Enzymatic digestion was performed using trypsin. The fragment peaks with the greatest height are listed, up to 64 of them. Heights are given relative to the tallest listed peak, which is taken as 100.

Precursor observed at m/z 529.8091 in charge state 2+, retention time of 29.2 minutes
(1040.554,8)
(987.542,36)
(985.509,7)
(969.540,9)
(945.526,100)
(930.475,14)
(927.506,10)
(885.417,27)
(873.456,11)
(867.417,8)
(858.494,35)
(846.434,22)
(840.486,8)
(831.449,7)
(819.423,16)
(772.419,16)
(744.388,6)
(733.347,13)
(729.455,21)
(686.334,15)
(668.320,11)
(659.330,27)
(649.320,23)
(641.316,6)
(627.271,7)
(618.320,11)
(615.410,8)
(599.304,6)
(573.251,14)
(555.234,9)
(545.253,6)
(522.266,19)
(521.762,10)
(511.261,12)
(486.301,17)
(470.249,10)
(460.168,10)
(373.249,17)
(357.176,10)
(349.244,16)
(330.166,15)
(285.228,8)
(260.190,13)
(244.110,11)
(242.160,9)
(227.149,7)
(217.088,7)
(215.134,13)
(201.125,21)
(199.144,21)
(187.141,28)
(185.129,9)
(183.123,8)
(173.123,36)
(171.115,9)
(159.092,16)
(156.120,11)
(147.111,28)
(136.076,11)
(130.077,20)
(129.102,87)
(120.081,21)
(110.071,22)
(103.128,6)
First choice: ISENELLIK (prob. 0.99)
Theoretical neutral mass: 1057.6019 Da
Error: +1.6 ppm
Explained intensity: 38%
Cleavages seen: 7 of 8
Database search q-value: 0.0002
Neutral mass: 1057.604 Da
Marked peaks: 129.10 -> y_1-H2O+, 147.11 -> y_1+, 201.13 -> b_2+, 330.17 -> b_3+, 357.18 -> internal NEL, 460.17 -> internal SENE, 545.25 -> a_5+, 555.23 -> b_5-H2O+, 573.25 -> b_5+, 615.41 -> y_5+, 668.32 -> b_6-H2O+, 686.33 -> b_6+, 729.46 -> y_6+, 840.49 -> y_7-H2O+, 858.49 -> y_7+, 927.51 -> y_8-H2O+, 945.53 -> y_8+